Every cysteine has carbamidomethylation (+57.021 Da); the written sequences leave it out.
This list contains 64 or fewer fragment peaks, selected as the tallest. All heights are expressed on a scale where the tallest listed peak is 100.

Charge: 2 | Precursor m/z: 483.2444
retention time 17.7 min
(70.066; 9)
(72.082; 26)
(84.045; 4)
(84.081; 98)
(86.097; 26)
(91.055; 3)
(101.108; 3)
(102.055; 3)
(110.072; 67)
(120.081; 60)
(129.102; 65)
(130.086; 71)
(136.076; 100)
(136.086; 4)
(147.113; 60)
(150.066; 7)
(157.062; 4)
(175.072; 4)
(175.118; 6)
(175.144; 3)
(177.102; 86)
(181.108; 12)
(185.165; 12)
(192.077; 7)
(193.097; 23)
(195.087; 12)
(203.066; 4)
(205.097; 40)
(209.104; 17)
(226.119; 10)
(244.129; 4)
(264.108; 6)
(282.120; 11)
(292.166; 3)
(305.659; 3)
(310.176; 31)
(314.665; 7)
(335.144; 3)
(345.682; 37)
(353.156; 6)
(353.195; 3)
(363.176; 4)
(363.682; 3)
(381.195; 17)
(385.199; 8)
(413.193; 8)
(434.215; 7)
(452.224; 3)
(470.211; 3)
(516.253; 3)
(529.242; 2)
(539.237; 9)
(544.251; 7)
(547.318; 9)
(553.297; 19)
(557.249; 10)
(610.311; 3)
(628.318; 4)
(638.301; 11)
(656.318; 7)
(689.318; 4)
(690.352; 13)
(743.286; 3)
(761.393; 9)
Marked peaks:
- 147.113: y1
- 310.176: y2
- 553.297: y5
- 690.352: y6
- 345.682: y6++
- 761.393: y7
- 205.097: b2
- 413.193: b4
- 470.211: b5
- 557.249: b6
- 656.318: b7
- 129.102: y1-H2O
- 130.086: y1-NH3
- 292.166: y2-H2O
- 539.237: b6-H2O
- 638.301: b7-H2O
- 177.102: a2
- 385.199: a4
- 628.318: a7
- 181.108: internal-AH-CO
- 195.087: internal-HG
- 209.104: internal-AH
- 226.119: internal-GSV-H2O
- 244.129: internal-GSV
- 264.108: internal-HGS-H2O
- 282.120: internal-HGS
- 353.156: internal-AHGS
- 72.082: imm(V)
- 84.081: imm(K-NH3)
- 101.108: imm(K)
- 110.072: imm(H)
- 120.081: imm(F)
- 136.076: imm(Y)
Candidate peptides:
1. GFAHGSVYK 99%
Modifications: none
Chemical formula: C45H64N12O12
Monoisotopic mass: 964.4767 Da
Precursor mass error: -2.5 ppm
Backbone bonds with an ion: 7 of 8
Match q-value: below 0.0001
Observed mass: 964.474 Da
Residues whose order the peaks leave open: G1-F2

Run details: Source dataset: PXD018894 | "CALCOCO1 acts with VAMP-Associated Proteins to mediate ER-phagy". Organism of origin: Homo sapiens. Conditions of this sample: strain: Flp-In T-REx HEK293; material: cell lysate; genotype: stable expression of EGFP-CALCOCO1; treatment: bait: EGFP-CALCOCO1; extract: GFP immunoprecipitate. Digestion protease: trypsin. Note that the data were acquired on Q Exactive with HCD fragmentation.